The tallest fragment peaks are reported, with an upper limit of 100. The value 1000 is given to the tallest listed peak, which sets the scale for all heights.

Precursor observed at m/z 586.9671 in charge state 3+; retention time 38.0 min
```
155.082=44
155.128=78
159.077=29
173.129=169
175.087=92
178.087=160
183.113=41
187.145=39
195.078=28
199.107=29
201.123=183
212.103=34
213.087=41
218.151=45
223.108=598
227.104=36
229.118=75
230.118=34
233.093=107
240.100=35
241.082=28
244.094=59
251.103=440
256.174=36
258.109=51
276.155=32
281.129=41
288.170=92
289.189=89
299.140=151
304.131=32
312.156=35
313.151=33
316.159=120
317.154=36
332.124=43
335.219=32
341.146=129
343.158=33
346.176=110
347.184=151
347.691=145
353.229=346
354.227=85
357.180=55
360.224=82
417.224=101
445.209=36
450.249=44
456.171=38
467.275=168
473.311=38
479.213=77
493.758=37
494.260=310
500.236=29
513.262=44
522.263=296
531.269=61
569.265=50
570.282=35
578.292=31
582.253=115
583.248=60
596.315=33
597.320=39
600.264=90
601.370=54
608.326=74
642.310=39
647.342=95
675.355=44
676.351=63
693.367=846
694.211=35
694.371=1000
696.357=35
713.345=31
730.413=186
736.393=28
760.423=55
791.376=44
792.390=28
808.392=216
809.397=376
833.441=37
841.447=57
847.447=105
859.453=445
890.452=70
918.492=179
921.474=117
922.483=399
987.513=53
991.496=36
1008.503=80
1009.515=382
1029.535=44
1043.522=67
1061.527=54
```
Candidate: QEVQDLQASLKEEK[+114.0429] (probable, 90%)
Modifications: a diglycine remnant of ubiquitin on K14 | Chemical formula: C73H123N21O29 | Calculated monoisotopic mass: 1757.8796 Da | Mass error: -0.0 ppm | Explained intensity: 8% | Species: Homo sapiens | Measured neutral mass: 1757.879 Da | Residues the ladder does not order: Q1-E2, Q4-D5, K11-K14
Annotated peaks:
ion	m/z
y4	647.342
y5	760.423
y6	847.447
y7	918.492
b2	258.109
b3	357.180
b5	600.264
b6	713.345
y8-NH3	1029.535
b2-H2O	240.100
b2-NH3	241.082
b5-H2O	582.253
b12-H2O++	676.351

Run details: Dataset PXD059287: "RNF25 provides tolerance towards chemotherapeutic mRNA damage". Sample origin: Homo sapiens. The sample: strain: HAP1; material: cells; dose: 5 µM; time: 4 hours; extract: diGly (ubiquitin remnant) peptide enrichment. Proteolysis: trypsin. Recorded with HCD fragmentation (instrument: Q Exactive Plus).